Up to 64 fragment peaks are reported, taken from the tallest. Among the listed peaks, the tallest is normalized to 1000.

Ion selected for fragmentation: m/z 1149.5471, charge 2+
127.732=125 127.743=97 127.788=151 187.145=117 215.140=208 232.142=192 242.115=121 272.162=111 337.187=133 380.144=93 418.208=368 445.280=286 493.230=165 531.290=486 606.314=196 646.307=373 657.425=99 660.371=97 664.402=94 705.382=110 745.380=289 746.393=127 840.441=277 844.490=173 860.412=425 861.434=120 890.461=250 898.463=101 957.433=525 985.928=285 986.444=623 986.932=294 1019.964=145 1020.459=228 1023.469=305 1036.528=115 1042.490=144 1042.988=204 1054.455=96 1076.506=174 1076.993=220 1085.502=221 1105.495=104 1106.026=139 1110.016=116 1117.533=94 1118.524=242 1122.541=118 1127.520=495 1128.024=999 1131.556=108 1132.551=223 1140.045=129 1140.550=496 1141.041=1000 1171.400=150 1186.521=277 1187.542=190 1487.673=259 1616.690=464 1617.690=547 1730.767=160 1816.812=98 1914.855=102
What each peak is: 232.142 (y2), 418.208 (y4), 531.290 (y5), 646.307 (y6), 745.380 (y7), 860.412 (y8), 1023.469 (y9), 1186.521 (y10), 1487.673 (y13), 1616.690 (y14), 1816.812 (y16), 957.433 (y17(2+)), 985.928 (y18(2+)), 1042.490 (y19(2+)), 215.140 (b2), 664.402 (b7-H2O), 890.461 (b9-H2O), 187.145 (a2), 1140.550 (p-H2O(2+)), 1141.041 (p-NH3(2+)), 242.115 (int(GPS)), 272.162 (int(TIG)), 1042.988 (y19(2+) M+1), 1617.690 (y14 M+1)
Top candidate: LTIGPSIEN[Ammonia-loss]GFYYDVDLGEGR
Certainty: 0.40
Neutral mass: 2297.080 Da

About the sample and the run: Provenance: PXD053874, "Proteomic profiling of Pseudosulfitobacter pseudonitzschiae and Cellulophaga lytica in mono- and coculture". Species in the dataset: Cellulophaga lytica and Pseudosulfitobacter pseudonitzschiae. Experimental condition: material: cells from agar colonies; medium: RMAR agar (1.2% agar). Protein cleavage by trypsin. The spectra come from Orbitrap Exploris 480, and fragmentation was by HCD.